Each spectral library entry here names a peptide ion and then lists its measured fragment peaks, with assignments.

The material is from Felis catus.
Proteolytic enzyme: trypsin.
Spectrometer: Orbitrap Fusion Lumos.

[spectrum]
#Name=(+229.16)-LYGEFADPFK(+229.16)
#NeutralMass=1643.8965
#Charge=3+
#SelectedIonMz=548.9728
102.055,16 [E immonium]
110.071,11
120.076,7
120.080,100 [F immonium]
133.042,10
136.075,21 [Y immonium]
159.091,16
175.118,9
178.237,18
185.092,7
187.071,7 [int. GE]
199.071,6
217.133,11
219.112,7 [int. FA]
229.118,7
230.170,59 [tag ion]
248.180,14
263.105,31
310.701,35 [y3++]
315.258,8 [a1]
337.154,7
339.149,9
343.254,22 [b1]
376.275,87 [y1]
389.199,17
400.275,11
440.282,8
442.320,7
468.276,41
488.284,9
489.357,10
495.160,6
506.317,19 [b2]
513.359,16
516.186,7
521.233,33
523.343,64 [y2]
545.303,32
553.364,14
563.338,21 [b3]
581.359,52
614.299,6
619.307,7
620.396,78 [y3]
627.398,8
632.308,25
634.370,7
638.348,27
658.389,16
664.384,19 [a4]
687.424,12
692.380,94 [b4]
698.569,6
735.411,14
745.393,8
758.461,7
811.455,13 [a5]
836.413,8
839.449,45 [b5]
840.441,10
874.435,32
910.483,9 [b6]
987.518,10
1025.512,33 [b7]
Probability correct: 0.99

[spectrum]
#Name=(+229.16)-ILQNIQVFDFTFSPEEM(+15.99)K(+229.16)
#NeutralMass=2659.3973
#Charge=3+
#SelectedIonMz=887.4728
101.070,8 [Q immonium]
120.080,47 [F immonium]
200.138,6
204.086,6
216.097,14
221.127,7 [int. FT-CO]
227.101,7 [int. PE]
230.169,27 [tag ion]
231.112,8 [int. FT-H2O]
235.107,7 [int. FS]
249.123,6 [int. FT]
263.102,14 [int. FD]
315.259,6 [a1]
343.253,19 [b1]
346.138,8
349.723,11
362.170,7 [int. VFD]
376.275,44 [y1]
383.752,8
392.267,18
400.275,6
406.264,31
439.727,28 [y5++]
456.337,17 [b2]
459.312,18 [y2-CH4SO]
470.295,8
483.242,6 [y6++]
489.359,21
493.207,10
513.313,17
519.828,18
523.309,12 [y2]
584.396,31 [b3]
588.354,13 [y3-CH4SO]
602.442,15
652.351,17 [y3]
671.370,8
698.438,100 [b4]
717.397,11 [y4-CH4SO]
731.485,8
781.395,12 [y4]
783.529,13 [a5]
811.521,57 [b5]
814.448,73 [y5-CH4SO]
832.531,18
862.480,13
878.446,55 [y5]
901.480,48 [y6-CH4SO]
919.020,26
939.580,86 [b6]
965.478,20 [y6]
979.600,9
1021.620,6 [b7-NH3]
1038.648,43 [b7]
1048.548,22 [y7-CH4SO]
1112.546,12 [y7]
1149.595,7 [y8-CH4SO]
1185.715,8 [b8]
1197.636,8
1213.584,7 [y8]
1300.739,22 [b9]
1374.793,6
1411.690,6 [y10-CH4SO]
1570.845,6
Probability correct: 0.99

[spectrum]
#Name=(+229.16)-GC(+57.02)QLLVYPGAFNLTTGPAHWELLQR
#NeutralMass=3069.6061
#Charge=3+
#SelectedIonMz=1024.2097
103.275,4
104.238,4
110.071,11 [H immonium]
112.875,6
114.589,5
120.080,14 [F immonium]
136.075,21 [Y immonium]
138.055,19
142.763,7
143.632,8
155.081,15 [int. PG]
156.614,6
164.410,7
168.065,8
175.118,9 [y1]
195.850,8
203.501,7
204.086,9
226.118,25 [int. PGA]
230.169,14 [tag ion]
231.098,7
231.308,8
243.055,7
250.880,8
332.542,8
345.190,13
352.468,7
401.225,11
470.202,14
487.228,10 [int. PGAFN]
491.265,13 [y7++]
529.341,13 [y4]
547.285,9 [a3]
571.105,7
572.319,9
575.279,28 [b3]
600.318,8
660.367,11 [a4]
688.362,64 [b4]
773.445,8
801.447,92 [b5]
844.466,24 [y6]
858.410,9
900.514,100 [b6]
953.364,11
981.520,10 [y7]
1035.580,9 [a7]
1063.576,88 [b7]
1149.613,21 [y9]
1206.635,30 [y10]
1307.674,25 [y11]
1402.613,10
1408.724,29 [y12]
1534.482,9
1806.193,9
Probability correct: 0.99